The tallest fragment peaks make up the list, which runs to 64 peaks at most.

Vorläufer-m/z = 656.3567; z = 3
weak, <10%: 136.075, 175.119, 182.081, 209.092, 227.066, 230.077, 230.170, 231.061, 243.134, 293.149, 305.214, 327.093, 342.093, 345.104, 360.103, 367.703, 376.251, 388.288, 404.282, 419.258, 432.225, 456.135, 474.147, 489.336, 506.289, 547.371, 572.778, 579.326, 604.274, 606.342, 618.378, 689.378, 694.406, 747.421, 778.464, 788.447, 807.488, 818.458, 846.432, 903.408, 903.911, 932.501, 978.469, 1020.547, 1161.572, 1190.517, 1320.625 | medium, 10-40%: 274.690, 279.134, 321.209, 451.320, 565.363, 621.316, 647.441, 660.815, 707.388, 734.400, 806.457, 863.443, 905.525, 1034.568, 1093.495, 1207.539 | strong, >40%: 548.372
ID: [+304.2071]-NSDIEDDNIVPK[+304.2071]
Probability correct: 99%
Lower-ranked matches: nothing close
Modified residues: a TMTpro tag on the N-terminus and a TMTpro tag on K12 | Precursor error: -1.1 ppm | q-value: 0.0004 | Taxon: Mus musculus | Observed mass: 1966.048 Da | Order not fixed by the main ion series: none
Peak labels: 451.32 = y1, 548.37 = y2, 274.69 = y2 2+, 647.44 = y3, 419.26 = b1, 506.29 = b2, 621.32 = b3, 734.40 = b4, 863.44 = b5, 978.47 = b6, 1093.50 = b7, 1207.54 = b8, 1320.63 = b9, 1190.52 = b8-NH3, 230.08 = int(DN), 231.06 = int(DD), 243.13 = int(IE), 342.09 = int(EDD-H2O), 345.10 = int(DDN), 360.10 = int(EDD), 474.15 = int(EDDN), 305.21 = tag ion

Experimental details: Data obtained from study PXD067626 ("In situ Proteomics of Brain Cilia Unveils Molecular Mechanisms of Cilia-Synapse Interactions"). Species: Mus musculus. The proteins were cleaved with trypsin. How were the ions fragmented? By HCD.